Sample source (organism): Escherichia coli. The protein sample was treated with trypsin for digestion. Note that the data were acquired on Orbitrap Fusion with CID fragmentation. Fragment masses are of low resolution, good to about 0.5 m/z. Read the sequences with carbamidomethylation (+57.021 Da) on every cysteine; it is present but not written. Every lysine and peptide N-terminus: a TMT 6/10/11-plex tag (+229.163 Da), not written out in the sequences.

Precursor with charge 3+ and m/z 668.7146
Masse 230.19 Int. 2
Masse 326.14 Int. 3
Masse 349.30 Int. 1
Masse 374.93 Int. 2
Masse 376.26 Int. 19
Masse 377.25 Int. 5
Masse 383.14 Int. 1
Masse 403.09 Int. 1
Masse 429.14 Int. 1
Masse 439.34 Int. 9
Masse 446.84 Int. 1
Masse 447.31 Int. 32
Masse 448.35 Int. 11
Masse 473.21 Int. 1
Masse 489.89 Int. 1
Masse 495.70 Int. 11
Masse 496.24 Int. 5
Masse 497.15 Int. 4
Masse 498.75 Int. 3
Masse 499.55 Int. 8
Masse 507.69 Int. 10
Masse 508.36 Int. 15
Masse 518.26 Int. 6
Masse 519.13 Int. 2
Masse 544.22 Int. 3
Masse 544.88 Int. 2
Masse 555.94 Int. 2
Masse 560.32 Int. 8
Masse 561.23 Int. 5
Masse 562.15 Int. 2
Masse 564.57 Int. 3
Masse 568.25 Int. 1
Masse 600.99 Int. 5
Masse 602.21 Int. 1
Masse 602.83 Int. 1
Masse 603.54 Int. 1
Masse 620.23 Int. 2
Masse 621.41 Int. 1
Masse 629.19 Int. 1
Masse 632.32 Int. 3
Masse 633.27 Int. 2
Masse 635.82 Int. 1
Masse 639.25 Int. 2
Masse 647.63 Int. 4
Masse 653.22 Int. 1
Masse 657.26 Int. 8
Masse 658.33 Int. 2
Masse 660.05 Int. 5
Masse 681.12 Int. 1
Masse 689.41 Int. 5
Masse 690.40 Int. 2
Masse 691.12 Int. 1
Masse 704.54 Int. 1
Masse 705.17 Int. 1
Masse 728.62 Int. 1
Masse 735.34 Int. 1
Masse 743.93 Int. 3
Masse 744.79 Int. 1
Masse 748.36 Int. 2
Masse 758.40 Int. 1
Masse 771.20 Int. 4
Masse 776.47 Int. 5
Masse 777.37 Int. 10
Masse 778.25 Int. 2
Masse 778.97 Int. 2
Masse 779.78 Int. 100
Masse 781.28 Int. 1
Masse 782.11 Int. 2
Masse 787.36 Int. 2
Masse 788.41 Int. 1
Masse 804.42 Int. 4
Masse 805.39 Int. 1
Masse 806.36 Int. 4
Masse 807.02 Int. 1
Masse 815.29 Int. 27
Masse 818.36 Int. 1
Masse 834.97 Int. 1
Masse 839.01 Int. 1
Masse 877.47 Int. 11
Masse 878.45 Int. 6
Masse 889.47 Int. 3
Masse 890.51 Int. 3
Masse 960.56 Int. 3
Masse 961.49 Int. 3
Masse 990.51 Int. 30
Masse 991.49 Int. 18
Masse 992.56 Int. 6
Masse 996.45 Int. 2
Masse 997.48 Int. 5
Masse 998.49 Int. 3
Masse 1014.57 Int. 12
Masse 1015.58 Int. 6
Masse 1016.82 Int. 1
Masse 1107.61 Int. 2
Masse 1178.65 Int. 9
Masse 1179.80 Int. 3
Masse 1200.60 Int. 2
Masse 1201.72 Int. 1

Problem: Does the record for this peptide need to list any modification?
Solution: No, none to report.

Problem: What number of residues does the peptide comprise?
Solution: Its length is 15 residues.

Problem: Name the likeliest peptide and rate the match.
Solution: GVSFQELPIDGNAAK [99%]

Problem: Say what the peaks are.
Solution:
* 376.26 = y1
* 377.25 = y1+i
* 439.34 = b6(2+)
* 447.31 = y2
* 448.35 = y2+i
* 495.70 = b7(2+)
* 507.69 = y8(2+)
* 518.26 = y3
* 519.13 = y3+i
* 564.57 = y9(2+)
* 600.99 = b9(2+)
* 632.32 = y4
* 689.41 = y5
* 690.40 = y5+i
* 743.93 = b12(2+)
* 748.36 = b5
* 779.78 = b13(2+)
* 787.36 = y6-NH3
* 788.41 = y6-NH3+i
* 804.42 = y6
* 805.39 = y6+i
* 815.29 = b14(2+)
* 877.47 = b6
* 878.45 = b6+i
* 990.51 = b7
* 991.49 = b7+i
* 1014.57 = y8
* 1015.58 = y8+i

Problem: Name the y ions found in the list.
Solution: y1, y2, y3, y4, y5, y6, y8 and y9.

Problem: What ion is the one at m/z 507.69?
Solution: mz=507.69; ion=y8(2+); description=the last 8 residues (PIDGNAAK), charge 2+

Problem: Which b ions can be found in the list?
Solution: b5, b6, b7, b9, b12, b13 and b14.